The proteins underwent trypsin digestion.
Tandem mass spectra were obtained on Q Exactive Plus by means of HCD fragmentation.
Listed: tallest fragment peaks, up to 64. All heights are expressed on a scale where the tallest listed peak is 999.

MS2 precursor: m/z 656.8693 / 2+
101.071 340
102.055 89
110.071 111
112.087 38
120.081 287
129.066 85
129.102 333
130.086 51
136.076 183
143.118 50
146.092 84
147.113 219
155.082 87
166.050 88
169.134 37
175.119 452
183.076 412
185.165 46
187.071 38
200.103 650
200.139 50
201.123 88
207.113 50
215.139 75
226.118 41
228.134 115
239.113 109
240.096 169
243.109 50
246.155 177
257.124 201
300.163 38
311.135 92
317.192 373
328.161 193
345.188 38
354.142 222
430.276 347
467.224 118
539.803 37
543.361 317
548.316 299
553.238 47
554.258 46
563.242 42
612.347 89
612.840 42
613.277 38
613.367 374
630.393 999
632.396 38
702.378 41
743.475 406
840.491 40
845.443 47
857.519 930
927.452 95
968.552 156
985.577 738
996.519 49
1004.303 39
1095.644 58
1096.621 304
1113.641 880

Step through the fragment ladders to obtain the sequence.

Precursor record: m/z 656.8693 | charge 2+ | neutral mass 1311.724 Da.

y series | from C-terminus | start H2O + H+ (19.018):
y1 175.119: +156.101 = R
y2 246.155: +71.036 = A
y3 317.192: +71.037 = A
y4 430.276: +113.084 = L/I
y5 543.361: +113.085 = L/I
y6 630.393: +87.032 = S
y7 743.475: +113.082 = L/I
y8 857.519: +114.044 = N
y9 985.577: +128.058 = Q
y10 1113.641: +128.064 = Q
From the final y ion to the whole peptide (MH+): 199.09 = possibly A + Q (order not shown)

b fragments, read from the N-terminus, starting with one proton (1.007):
b2 200.103: +199.096 = possibly A + Q (order not shown)
b3 328.161: +128.058 = Q

Combined: [199.096]QQNLSLLAAR. These steps give only the mass of each gap. Any L could be I.

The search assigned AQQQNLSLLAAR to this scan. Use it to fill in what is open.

199.096: AQ, 199.096 by calculation
Peptide mass: 1311.726 Da (calculated).

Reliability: 99%
Assignments: {"imm Q": 101.071, "imm R-NH3": 112.087, "y1": 175.119, "b2-NH3": 183.076, "b2": 200.103, "internal NL-CO": 200.139, "internal LS": 201.123, "internal NL": 228.134, "internal QN": 243.109, "y2": 246.155, "internal QQ": 257.124, "a3": 300.163, "b3-NH3": 311.135, "y3": 317.192, "b3": 328.161, "y4": 430.276, "y5": 543.361, "y10-H2O^2": 548.316, "b5-NH3": 553.238, "y11-H2O^2": 612.347, "y11-NH3^2": 612.840, "y6-NH3": 613.367, "y6": 630.393, "y7": 743.475, "y8-NH3": 840.491, "y8": 857.519, "y9-NH3": 968.552, "y9": 985.577, "y10": 1113.641}